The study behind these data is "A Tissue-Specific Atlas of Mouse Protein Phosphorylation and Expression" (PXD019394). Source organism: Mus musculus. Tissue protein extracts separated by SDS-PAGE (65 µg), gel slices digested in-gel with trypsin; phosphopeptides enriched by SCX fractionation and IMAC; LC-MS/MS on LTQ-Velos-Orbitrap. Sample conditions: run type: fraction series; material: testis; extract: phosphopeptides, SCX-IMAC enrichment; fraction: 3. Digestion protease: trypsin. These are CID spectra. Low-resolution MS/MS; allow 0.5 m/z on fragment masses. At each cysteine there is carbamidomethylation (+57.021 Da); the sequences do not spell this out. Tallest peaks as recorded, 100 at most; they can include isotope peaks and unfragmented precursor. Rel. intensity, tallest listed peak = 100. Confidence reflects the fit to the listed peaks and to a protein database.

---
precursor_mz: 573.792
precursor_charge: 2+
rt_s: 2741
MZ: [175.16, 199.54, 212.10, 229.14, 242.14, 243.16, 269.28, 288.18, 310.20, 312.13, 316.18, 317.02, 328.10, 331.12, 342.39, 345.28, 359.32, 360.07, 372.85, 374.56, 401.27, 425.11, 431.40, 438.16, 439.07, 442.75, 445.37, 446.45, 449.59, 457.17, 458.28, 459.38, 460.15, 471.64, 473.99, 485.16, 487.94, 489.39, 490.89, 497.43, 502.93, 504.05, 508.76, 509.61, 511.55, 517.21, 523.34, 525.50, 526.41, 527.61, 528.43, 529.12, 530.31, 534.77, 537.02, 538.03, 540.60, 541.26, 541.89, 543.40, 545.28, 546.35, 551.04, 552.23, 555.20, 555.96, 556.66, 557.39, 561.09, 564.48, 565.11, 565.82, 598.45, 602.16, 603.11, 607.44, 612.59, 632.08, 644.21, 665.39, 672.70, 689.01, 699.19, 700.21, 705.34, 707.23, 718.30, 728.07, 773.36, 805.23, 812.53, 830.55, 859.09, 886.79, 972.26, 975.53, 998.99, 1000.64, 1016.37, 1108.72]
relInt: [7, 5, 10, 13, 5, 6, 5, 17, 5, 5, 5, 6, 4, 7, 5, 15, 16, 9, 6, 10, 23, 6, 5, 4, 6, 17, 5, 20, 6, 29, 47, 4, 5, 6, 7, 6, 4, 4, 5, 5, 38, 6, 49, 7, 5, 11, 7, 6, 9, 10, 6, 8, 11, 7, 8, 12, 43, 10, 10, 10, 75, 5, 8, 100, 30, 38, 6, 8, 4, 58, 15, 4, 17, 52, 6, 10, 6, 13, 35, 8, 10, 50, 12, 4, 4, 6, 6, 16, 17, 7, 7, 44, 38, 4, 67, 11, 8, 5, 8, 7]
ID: [Carbamyl]-SGEGEVSGLLR
P(correct): 90%
Modifications: carbamylation on the N-terminus | Formula: C46H79N15O19 | Cleavages seen: 9 of 10 | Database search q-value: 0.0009 | Protein match: Transcription intermediary factor 1-beta (Trim28, Q62318) | Location: 473-483 | Organism: Mus musculus | Order not shown by the fragments: G2-E3
Explained peaks: {"175.16": "y(1)", "288.18": "y(2)", "317.02": "b(3)", "401.27": "y(3)", "458.28": "y(4)", "459.38": "y(4) isotope", "485.16": "b(5)-H2O", "502.93": "b(5)", "504.05": "b(5) isotope", "508.76": "y(10)++", "545.28": "y(5)", "546.35": "y(5) isotope", "564.48": "precursor-H2O++", "602.16": "b(6)", "603.11": "b(6) isotope", "644.21": "y(6)", "689.01": "b(7)", "728.07": "b(8)-H2O", "773.36": "y(7)", "830.55": "y(8)", "859.09": "b(9)", "972.26": "b(10)", "1016.37": "y(10)"}